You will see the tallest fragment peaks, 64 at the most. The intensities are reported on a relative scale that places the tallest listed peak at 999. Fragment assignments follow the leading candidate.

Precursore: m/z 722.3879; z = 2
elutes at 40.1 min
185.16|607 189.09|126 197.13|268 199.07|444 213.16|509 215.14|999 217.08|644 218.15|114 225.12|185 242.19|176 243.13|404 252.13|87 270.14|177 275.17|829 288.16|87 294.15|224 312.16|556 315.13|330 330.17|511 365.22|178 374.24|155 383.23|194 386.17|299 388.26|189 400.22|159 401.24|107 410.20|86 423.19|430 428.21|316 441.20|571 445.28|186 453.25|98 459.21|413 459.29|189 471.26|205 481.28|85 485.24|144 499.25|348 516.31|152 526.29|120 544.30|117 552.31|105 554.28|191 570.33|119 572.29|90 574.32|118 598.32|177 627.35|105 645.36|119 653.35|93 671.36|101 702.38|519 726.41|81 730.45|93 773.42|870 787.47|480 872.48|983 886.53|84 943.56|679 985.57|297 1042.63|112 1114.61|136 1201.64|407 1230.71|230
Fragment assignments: {"275.17": "y2", "388.26": "y3", "459.29": "y4", "574.32": "y5", "645.36": "y6", "702.38": "y7", "773.42": "y8", "872.48": "y9", "985.57": "y10", "1114.61": "y11", "1201.64": "y12", "243.13": "b2", "330.17": "b3", "459.21": "b4", "572.29": "b5", "671.36": "b6", "627.35": "y6-18", "225.12": "b2-18", "312.16": "b3-18", "441.20": "b4-18", "554.28": "b5-18", "653.35": "b6-18", "215.14": "a2", "544.30": "a5", "189.09": "int. SE-28", "199.07": "int. SE-18", "217.08": "int. SE", "242.19": "int. LK", "315.13": "int. AGAD"}
Top candidate: ELSEIVAGADALKQ
How sure: 99%
Theoretical neutral mass: 1442.7617 Da; Share of listed intensity explained: 59%; From protein: ATP synthase gamma chain (atpG, Q8KAW9); Protein positions: 279-292; Observed mass: 1442.761 Da; Stretches of unproven order: E1-L2, K13-Q14
Probably mixed in: LVSTVGVGTIAAGVAK [z=2] - b2 213.16, y2 218.15, y4 374.24, b4 401.24, y5 445.28, y6 516.31, y8 730.45, y9 787.47, y10 886.53, y11 943.56, y12 1042.63, y14 1230.71

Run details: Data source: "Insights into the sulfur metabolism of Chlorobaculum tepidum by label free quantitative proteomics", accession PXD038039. The sample under study is from Chlorobaculum tepidum TLS. Recorded for this sample: material: extracellular sulfur globules; time: 40 hours post incubation. Peptides were produced with trypsin as the protease. Fragmentation: HCD.